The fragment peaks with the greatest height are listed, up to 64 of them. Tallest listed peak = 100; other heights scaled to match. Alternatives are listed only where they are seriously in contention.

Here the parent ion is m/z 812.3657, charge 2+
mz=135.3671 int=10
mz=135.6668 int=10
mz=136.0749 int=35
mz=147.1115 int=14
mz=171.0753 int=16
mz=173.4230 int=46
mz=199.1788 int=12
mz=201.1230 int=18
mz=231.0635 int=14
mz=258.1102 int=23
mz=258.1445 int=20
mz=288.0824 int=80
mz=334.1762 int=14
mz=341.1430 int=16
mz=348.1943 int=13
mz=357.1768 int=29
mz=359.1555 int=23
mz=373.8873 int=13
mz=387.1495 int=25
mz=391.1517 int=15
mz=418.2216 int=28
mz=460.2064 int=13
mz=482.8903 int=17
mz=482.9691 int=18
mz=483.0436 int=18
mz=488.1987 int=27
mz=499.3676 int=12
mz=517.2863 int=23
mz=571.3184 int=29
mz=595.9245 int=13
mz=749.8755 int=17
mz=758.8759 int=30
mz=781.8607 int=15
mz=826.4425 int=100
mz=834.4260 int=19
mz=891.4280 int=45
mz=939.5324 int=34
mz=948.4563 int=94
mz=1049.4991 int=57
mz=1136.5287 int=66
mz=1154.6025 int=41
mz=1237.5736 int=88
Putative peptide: DDGVTSTGGTTDVGWR - very high
Theoretical neutral mass: 1622.7172 Da; Mass error: -0.2 ppm; Explained intensity: 50%; Bond coverage: 9 of 15; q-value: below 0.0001; Protein: Cell wall-binding repeat protein (CLOSTASPAR_00960, C0CVF7); Residues: 264-279; Species: [Clostridium] asparagiforme; Measured neutral mass: 1622.717 Da; Order not shown by the fragments: G9-D12, G14-R16
Peaks accounted for:
y(3): 418.2216
y(4): 517.2863
y(8): 891.4280
y(9): 948.4563
y(10): 1049.4991
y(11): 1136.5287
y(12): 1237.5736
b(2): 231.0635
b(3): 288.0824
b(4): 387.1495
b(5): 488.1987
a(4): 359.1555
a(5): 460.2064
int. VT: 201.1230
int. GVT: 258.1445
Probable co-eluting peptide: AGEVIGSALPASPGAAAGK, charge 2, m/z 812.44; its peaks: y(1) 147.1115, b(3) 258.1102, b(4) 357.1768, y(7) 571.3184, y(10) 826.4425

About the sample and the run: Sample conditions: material: cell lysate; treatment: vehicle (DMSO); time: 4 h. Digestion: trypsin. MS/MS acquired on Orbitrap Fusion.